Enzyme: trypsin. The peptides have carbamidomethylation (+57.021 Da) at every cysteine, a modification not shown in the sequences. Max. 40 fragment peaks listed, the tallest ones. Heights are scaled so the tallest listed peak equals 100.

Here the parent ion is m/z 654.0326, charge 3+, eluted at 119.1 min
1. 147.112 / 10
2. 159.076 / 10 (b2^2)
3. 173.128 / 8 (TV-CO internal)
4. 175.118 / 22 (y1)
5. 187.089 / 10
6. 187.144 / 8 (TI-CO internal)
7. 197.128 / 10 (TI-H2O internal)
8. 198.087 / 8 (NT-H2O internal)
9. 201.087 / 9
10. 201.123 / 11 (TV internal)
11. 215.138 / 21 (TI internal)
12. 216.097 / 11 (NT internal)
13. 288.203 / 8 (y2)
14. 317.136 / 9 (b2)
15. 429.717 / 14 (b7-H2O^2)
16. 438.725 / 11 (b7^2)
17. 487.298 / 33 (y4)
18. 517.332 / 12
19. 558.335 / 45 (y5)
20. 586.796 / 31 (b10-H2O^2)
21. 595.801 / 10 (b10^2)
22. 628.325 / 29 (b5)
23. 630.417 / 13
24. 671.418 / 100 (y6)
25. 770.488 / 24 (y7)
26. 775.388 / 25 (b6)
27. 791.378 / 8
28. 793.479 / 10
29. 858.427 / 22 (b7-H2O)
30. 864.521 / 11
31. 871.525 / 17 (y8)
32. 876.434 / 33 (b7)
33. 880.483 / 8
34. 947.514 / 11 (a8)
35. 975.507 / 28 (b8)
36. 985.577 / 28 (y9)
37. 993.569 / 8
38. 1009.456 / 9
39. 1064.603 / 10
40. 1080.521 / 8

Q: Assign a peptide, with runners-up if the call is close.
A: CRPTIFTVNTVLAAQLR [99%]